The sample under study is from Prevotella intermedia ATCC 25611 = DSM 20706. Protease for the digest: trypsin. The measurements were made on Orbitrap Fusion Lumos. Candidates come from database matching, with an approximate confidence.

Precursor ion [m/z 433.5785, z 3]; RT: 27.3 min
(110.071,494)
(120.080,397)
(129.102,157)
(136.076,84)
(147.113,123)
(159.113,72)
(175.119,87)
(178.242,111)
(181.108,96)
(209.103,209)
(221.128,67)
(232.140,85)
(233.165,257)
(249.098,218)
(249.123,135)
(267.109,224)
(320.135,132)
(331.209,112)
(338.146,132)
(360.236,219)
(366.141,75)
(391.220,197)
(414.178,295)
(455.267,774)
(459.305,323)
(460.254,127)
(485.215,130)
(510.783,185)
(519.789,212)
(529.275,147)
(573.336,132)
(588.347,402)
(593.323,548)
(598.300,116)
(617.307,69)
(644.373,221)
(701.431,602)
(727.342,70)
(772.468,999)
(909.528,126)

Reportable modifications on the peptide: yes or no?
No.

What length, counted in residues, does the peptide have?
Residues: 11.

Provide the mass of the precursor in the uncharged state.
1297.714 Da, found by subtracting 1.00728 from the m/z and multiplying the difference by 3.

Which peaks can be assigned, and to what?
110.071 is imm(H); 120.080 is imm(F); 129.102 is y1-H2O; 147.113 is y1; 181.108 is internal HA-CO; 209.103 is internal HA; 233.165 is a2; 249.098 is internal EH-H2O; 267.109 is internal EH; 320.135 is internal EHA-H2O; 338.146 is internal EHA; 360.236 is y3; 414.178 is internal FEH; 455.267 is y8²⁺; 459.305 is y4; 485.215 is internal FEHA; 510.783 is y9-H2O²⁺; 519.789 is y9²⁺; 588.347 is y5; 593.323 is y10²⁺; 598.300 is b5; 701.431 is y6; 772.468 is y7; 909.528 is y8

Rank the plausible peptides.
1. IFEHALEVGRK (99%)

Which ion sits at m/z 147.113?
The peak at m/z 147.113 comes from y1, that is, the last residue (K), charge 1+.